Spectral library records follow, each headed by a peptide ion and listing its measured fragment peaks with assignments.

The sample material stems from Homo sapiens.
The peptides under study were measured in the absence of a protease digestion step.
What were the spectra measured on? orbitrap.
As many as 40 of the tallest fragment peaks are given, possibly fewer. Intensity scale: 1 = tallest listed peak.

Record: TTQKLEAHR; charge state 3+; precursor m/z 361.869
129.103	0.284
130.087	0.105
141.102	0.056
155.118	0.100
175.109	0.049 a2
175.119	0.276 y1
183.113	0.071
200.140	0.212
233.140	0.055
239.151	0.043
240.134	0.052
261.136	0.043
276.167	0.064
312.179	0.063 y2
315.178	0.061
383.216	0.079 y3
419.737	0.073
425.222	0.052
476.284	0.097
512.258	0.135 y4
615.359	0.043
625.343	0.193 y5
632.385	0.054
701.391	0.044
702.391	0.188
719.417	0.488
729.400	0.046
753.438	0.125 y6
812.451	0.053
821.437	0.100
839.449	0.210
856.476	1.000
863.487	0.092 y7-H2O
866.460	0.156
882.456	0.051
961.535	0.047
962.521	0.060
969.561	0.112
979.545	0.559
1003.544	0.047
Confidence: 99%